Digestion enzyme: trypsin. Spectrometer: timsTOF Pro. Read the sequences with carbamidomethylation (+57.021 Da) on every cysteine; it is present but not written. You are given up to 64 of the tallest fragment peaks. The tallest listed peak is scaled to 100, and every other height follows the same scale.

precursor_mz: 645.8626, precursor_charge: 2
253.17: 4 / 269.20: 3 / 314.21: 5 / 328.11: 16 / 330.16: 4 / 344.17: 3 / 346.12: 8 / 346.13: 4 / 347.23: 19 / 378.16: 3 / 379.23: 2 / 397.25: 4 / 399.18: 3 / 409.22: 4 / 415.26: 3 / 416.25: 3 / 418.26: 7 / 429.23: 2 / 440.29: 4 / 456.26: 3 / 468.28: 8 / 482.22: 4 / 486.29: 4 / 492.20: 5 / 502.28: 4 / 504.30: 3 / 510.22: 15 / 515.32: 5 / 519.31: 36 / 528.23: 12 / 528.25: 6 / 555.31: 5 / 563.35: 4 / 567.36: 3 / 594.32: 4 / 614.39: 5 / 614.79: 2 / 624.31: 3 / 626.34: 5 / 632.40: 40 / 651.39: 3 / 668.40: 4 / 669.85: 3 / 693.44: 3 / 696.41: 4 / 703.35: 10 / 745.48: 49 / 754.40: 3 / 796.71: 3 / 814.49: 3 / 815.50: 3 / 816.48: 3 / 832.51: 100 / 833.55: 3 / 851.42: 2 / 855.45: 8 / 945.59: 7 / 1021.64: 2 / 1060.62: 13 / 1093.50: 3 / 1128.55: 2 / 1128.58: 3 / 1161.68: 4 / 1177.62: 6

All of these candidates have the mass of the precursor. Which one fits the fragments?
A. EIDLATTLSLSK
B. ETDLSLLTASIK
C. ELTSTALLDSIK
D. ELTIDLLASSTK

Selected: B, ETDLSLLTASIK. b and y ion matches: 2 for A, 10 for B, 2 for C and 1 for D.

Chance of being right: 0.95
Peak labels:
314.21,internal-LSL
328.11,b3-H2O
330.16,internal-TDL
346.12,b3
347.23,y3
415.26,internal-SLLT
418.26,y4
429.23,internal-DLSL
519.31,y5
528.23,b5-H2O
614.39,y6-H2O
632.40,y6
745.48,y7
754.40,b7-H2O
814.49,y8-H2O
832.51,y8
855.45,b8-H2O
945.59,y9
1060.62,y10
1161.68,y11